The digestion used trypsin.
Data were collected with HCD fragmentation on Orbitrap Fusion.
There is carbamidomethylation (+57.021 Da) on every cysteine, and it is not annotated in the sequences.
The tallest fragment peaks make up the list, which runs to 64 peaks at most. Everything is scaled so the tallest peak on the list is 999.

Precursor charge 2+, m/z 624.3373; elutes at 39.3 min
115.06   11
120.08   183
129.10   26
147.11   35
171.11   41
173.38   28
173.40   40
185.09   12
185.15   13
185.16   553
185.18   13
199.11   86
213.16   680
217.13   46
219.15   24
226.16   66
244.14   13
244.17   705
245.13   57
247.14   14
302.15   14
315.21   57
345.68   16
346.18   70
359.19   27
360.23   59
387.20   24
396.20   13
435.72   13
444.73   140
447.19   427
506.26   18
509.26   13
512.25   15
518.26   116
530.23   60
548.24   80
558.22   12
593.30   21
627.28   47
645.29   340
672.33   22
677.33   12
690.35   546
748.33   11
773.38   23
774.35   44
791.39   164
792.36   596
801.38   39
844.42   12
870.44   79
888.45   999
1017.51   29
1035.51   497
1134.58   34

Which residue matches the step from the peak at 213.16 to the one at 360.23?
The gap comes to 147.07. The residue that fits is phenylalanine (F), residue mass 147.07.

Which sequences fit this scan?
- IVFPTPSFDPK, probability 0.99

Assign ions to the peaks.
120.08	imm F
129.10	y1-18
147.11	y1
171.11	int. PT-28
185.09	int. PS
185.16	a2
199.11	int. PT
213.16	b2
217.13	int. FP-28
219.15	int. VF-28
226.16	y2-18
244.17	y2
245.13	int. FP
247.14	int. VF
345.68	y6(2+)
346.18	int. FPT
359.19	y3
360.23	b3
387.20	y7-18(2+)
396.20	y7(2+)
435.72	y8-18(2+)
444.73	y8(2+)
447.19	int. PSFD
506.26	y4
509.26	y9-18(2+)
518.26	y9(2+)
593.30	y5
645.29	int. PTPSFD
672.33	y6-18
690.35	y6
773.38	y7-18
791.39	y7
870.44	y8-18
888.45	y8
1017.51	y9-18
1035.51	y9
1134.58	y10

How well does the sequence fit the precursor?
Theoretical m/z 624.3372; mass error +0.2 ppm.

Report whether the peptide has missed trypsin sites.
None were missed.